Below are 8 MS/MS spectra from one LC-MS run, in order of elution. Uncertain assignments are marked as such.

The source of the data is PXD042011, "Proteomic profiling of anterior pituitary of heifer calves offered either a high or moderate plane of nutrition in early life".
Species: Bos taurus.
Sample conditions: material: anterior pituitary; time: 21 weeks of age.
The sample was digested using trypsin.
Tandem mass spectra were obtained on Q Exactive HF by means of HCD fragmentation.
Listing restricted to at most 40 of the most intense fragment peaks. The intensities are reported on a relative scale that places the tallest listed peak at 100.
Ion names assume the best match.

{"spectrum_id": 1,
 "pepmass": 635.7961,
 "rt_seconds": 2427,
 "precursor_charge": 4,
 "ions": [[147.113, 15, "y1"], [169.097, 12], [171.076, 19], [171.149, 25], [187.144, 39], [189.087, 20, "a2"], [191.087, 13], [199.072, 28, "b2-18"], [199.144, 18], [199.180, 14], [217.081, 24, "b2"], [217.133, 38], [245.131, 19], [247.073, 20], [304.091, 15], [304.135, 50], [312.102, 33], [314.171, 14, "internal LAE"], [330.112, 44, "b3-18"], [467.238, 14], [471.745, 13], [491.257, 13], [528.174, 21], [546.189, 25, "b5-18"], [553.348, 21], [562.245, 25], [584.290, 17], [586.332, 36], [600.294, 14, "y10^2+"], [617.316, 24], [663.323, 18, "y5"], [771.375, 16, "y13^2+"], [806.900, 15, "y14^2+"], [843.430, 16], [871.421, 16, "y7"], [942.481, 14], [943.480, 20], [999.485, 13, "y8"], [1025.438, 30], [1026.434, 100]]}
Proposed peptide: ESMDTINHATQLAEQAHNMRDK
Posterior probability: 0.90
Modifications: none
Formula: C102H166N34O38S2

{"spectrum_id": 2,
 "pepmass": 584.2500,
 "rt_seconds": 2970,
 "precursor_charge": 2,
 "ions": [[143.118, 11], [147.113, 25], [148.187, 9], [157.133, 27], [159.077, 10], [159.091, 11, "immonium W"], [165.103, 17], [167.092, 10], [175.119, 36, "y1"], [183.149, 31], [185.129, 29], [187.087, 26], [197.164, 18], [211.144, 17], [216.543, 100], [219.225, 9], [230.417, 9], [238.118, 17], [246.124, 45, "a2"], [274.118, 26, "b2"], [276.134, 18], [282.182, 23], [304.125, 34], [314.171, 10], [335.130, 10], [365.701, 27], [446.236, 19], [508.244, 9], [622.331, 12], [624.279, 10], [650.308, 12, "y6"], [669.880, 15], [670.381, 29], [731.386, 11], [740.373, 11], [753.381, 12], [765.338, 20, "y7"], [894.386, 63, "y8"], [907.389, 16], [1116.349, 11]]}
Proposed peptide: SWEDGMVGMR
Posterior probability: 0.90
Modifications: none
Formula: C48H74N14O16S2

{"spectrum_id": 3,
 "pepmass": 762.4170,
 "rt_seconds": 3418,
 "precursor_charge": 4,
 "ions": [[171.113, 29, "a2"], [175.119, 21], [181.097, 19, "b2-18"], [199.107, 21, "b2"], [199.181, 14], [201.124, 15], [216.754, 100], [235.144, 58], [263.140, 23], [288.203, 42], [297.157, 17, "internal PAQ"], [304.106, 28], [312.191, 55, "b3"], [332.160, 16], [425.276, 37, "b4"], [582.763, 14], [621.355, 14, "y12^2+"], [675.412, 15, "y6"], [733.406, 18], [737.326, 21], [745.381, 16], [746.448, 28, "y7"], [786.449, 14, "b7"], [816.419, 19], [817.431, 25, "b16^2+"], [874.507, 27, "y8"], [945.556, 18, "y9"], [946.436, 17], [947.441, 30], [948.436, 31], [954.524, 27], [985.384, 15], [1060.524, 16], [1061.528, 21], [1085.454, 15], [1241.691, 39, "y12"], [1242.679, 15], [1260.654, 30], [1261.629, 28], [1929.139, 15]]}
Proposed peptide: TPLIFVDPNRSPAGPAATPAQAQATGTLRK
Posterior probability: 0.90
Modifications: none
Formula: C134H220N40O41

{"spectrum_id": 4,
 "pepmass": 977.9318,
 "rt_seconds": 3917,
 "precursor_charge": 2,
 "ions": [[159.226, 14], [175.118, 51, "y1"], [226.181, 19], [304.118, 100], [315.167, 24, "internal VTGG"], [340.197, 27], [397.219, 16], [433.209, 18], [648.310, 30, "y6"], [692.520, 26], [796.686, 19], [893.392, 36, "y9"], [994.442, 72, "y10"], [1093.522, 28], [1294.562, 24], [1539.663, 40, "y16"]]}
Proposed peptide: LGGGMGGMNSVTGGMGMGLDR
Posterior probability: 0.90
Modifications: none
Formula: C76H131N25O27S4

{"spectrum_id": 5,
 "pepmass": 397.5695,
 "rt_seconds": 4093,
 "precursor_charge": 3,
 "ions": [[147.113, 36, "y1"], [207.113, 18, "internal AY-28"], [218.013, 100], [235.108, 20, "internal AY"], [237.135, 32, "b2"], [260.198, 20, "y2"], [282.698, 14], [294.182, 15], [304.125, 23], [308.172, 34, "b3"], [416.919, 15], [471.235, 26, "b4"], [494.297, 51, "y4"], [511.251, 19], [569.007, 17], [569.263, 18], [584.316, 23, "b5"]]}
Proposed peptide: VHAYIISFLK
Posterior probability: 0.99
Modifications: none
Formula: C59H91N13O13

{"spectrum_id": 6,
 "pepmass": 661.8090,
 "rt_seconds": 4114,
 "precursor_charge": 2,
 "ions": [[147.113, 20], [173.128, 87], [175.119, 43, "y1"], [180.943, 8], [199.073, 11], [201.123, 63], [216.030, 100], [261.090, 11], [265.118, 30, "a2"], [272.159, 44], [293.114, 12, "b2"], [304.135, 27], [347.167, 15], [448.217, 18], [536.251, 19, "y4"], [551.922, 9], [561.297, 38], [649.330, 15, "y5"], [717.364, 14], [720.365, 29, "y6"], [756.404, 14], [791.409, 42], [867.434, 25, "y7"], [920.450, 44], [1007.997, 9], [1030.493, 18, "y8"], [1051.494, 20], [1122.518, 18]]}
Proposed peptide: EYYFAITMER
Posterior probability: 0.99
Modifications: none
Formula: C61H87N13O18S

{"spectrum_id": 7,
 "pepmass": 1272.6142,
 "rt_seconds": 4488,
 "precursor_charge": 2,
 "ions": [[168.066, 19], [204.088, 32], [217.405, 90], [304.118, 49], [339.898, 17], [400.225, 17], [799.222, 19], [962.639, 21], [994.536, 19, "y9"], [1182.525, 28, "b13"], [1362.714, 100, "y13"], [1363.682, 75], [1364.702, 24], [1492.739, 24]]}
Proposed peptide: GDPAGAGPETSLEPGVDSVSLQAFSR
Posterior probability: 0.60

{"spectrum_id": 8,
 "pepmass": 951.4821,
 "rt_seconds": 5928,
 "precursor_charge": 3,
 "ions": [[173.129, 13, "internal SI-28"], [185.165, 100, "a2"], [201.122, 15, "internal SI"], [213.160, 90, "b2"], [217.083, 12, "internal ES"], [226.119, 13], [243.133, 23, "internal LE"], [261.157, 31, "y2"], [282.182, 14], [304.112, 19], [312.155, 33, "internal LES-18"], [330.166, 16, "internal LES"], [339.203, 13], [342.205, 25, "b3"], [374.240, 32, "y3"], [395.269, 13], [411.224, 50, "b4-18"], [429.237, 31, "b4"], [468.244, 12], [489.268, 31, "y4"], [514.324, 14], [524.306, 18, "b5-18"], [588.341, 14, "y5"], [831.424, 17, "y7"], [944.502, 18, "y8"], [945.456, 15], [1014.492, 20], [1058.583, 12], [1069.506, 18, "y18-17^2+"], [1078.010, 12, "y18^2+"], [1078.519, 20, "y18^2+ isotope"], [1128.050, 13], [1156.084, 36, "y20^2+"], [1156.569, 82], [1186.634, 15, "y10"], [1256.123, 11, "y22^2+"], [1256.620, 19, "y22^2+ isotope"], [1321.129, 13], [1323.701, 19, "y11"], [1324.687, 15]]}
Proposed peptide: VLESIGVQMDENTLHEILNEVDLNK
Posterior probability: 0.99
Modifications: none
Formula: C122H202N32O44S